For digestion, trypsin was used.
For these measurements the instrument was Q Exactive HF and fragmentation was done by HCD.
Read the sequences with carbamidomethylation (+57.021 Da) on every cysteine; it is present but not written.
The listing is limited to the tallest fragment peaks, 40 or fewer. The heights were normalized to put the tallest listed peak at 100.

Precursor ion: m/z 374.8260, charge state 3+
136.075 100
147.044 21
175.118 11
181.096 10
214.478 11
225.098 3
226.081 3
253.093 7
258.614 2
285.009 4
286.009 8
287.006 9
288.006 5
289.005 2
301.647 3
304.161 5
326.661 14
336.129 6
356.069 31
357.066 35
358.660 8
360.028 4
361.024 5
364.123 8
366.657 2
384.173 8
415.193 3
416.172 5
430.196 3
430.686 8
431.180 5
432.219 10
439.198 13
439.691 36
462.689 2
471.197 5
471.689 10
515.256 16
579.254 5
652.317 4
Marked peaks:
- y1 +R, 175.12
- y2 +E, 304.16
- y3 +Q, 432.22
- y4 +M[Oxidation], 579.25
- y5²⁺ +H, 358.66
- y6²⁺ +D, 416.17
- y3-NH3, 415.19
- y4-CH4SO, 515.26
- y5-CH4SO, 652.32
- y5-CH4SO²⁺, 326.66
- y6-CH4SO²⁺, 384.17
- y7-H2O²⁺, 471.20
- y7-NH3²⁺, 471.69
- Imm-Y, 136.08
First choice: YQDHM[Oxidation]QER
Assignment confidence: 99%
Elemental formula: C45H67N15O17S
Monoisotopic mass: 1121.4560 Da
Error: +0.1 ppm
Explained intensity: 45%
Backbone bonds with an ion: 6 of 7
Measured neutral mass: 1121.456 Da